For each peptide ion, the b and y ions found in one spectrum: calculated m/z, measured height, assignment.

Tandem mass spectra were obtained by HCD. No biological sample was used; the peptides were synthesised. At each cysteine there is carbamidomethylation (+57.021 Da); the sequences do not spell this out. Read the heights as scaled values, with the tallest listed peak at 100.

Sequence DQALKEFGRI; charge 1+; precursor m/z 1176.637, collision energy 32
BEGIN PEAKS
244.093  15% "b2"
288.203  4% "y2"
315.130  40% "b3"
428.214  11% "b4"
492.293  25% "y4"
685.352  19% "b6"
832.420  9% "b7"
1045.542  14% "b9"
1061.610  100% "y9"
END PEAKS

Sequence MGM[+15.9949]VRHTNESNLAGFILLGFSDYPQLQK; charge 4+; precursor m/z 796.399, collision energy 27
BEGIN PEAKS
147.113  17% "y1"
275.171  12% "y2"
307.187  7% "y5 2+"
388.255  10% "y3"
505.566  5% "b14 3+"
554.589  9% "b15 3+"
592.284  11% "b16 3+"
613.367  49% "y5"
629.978  11% "b17 3+"
637.274  6% "b11 2+"
648.335  13% "y11 2+"
693.816  18% "b12 2+"
704.877  6% "y12 2+"
729.335  23% "b13 2+"
757.846  72% "b14 2+"
764.714  6% "b21 3+"
776.430  24% "y6"
831.380  100% "b15 2+"
887.922  99% "b16 2+"
891.457  26% "y7"
944.464  54% "b17 2+"
978.489  36% "y8"
1029.517  23% "b19 2+"
1125.557  18% "y9"
1182.579  48% "y10"
1295.663  14% "y11"
1296.658  9% "y23 2+"
1497.761  32% "y26 2+"
END PEAKS

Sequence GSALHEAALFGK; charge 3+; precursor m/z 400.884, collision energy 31
BEGIN PEAKS
145.061  23% "b2"
147.113  24% "y1"
176.105  2% "y3 2+"
204.134  68% "y2"
216.098  1% "b3"
232.647  2% "y4 2+"
351.203  67% "y3"
368.205  1% "y7 2+"
436.735  100% "y8 2+"
464.287  22% "y4"
466.241  2% "b5"
493.277  20% "y9 2+"
528.795  17% "y10 2+"
535.324  16% "y5"
572.311  3% "y11 2+"
595.283  3% "b6"
606.361  27% "y6"
666.321  4% "b7"
735.404  42% "y7"
737.358  5% "b8"
850.442  1% "b9"
872.462  12% "y8"
END PEAKS

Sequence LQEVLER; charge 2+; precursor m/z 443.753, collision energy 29
BEGIN PEAKS
175.119  13% "y1"
242.150  35% "b2"
258.661  1% "y4 2+"
304.162  7% "y2"
371.193  7% "b3"
387.211  7% "y6 2+"
417.246  17% "y3"
470.261  2% "b4"
516.314  22% "y4"
645.357  100% "y5"
773.415  17% "y6"
END PEAKS